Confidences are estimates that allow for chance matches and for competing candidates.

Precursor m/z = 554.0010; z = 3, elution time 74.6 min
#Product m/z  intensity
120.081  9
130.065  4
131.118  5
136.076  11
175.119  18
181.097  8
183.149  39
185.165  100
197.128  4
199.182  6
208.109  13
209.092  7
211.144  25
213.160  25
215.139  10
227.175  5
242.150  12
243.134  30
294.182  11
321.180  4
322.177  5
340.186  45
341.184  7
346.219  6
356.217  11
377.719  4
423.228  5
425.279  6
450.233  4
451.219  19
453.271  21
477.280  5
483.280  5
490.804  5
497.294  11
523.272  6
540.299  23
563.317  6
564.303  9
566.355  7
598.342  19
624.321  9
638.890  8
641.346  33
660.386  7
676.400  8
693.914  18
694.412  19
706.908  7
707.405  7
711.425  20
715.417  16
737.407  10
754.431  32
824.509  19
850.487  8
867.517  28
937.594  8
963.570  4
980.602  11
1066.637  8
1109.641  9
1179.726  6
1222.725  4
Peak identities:
  175.119 y1
  346.219 y2
  483.280 y3
  540.299 y4
  641.346 y5
  321.180 y5²⁺
  754.431 y6
  377.719 y6²⁺
  867.517 y7
  980.602 y8
  490.804 y8²⁺
  1109.641 y9
  1222.725 y10
  660.386 y11²⁺
  213.160 b2
  523.272 y4-NH3
  624.321 y5-NH3
  737.407 y6-NH3
  850.487 y7-NH3
  963.570 y8-NH3
  715.417 y12-H2O²⁺
  185.165 a2
  183.149 PL-CO internal
  197.128 LT-H2O internal
  199.182 IL-CO internal
  211.144 PL internal
  215.139 LT internal
  227.175 IL internal
  242.150 IQ internal
  243.134 LE internal
  322.177 PLE-H2O internal
  340.186 PLE internal
  356.217 LEI internal
  453.271 PLEI internal
  566.355 PLEIL internal
Plausible peptides: {"VIQPLEILLTGHK[Carbamyl]R": 0.90}
Chemical formula: C75H130N22O20 | Theoretical neutral mass: 1658.9832 Da | Backbone bonds with an ion: 12 of 13 | From protein: Centromere/microtubule-binding protein cbf5 (PTSG_03489, F2U5R5) | Species: Salpingoeca rosetta | Measured neutral mass: 1658.981 Da | Order taken from the database: V1-I2

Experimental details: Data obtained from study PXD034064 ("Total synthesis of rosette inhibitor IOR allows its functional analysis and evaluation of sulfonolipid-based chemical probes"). The peptides result from digestion with trypsin.